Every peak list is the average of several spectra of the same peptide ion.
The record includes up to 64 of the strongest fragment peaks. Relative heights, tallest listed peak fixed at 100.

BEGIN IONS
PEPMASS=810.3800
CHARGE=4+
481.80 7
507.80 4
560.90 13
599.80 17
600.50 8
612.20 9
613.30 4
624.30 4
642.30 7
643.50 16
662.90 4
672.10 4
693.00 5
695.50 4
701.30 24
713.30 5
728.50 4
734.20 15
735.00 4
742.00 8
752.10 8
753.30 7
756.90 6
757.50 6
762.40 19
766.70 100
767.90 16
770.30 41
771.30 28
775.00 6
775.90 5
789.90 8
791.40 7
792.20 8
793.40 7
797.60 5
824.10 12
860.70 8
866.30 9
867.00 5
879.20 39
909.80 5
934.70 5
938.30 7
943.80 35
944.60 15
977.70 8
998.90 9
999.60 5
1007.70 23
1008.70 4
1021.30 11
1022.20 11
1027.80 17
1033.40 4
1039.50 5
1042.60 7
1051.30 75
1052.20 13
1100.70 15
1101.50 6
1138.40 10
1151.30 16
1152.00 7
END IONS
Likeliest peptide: SAPEQEQPATVSQEEDQVSAIHSSEGLEQK (99%)
Bonds covered: 11 of 29; Residues whose order the peaks leave open: S1-A2, P3-E6, P8-A9, E15-V18, A20-K30
Explained peaks:
y11^2 599.80
b6-H2O 624.30
b6 642.30
y12^2 643.50
y19^3 701.30
y20^3 734.20
b7 770.30
y23^3 824.10
y16^2 879.20
b9 938.30
y17^2 943.80
b18^2 977.70
y18^2 1007.70
y28^3 1027.80
b10 1039.50
y19^2 or y29^3 1051.30
y20^2 1100.70
b11 1138.40
y21^2 1151.30

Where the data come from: The sample under study is from Rattus norvegicus. Fragmentation method: CID. MS2 resolution: low (0.5 m/z tolerance).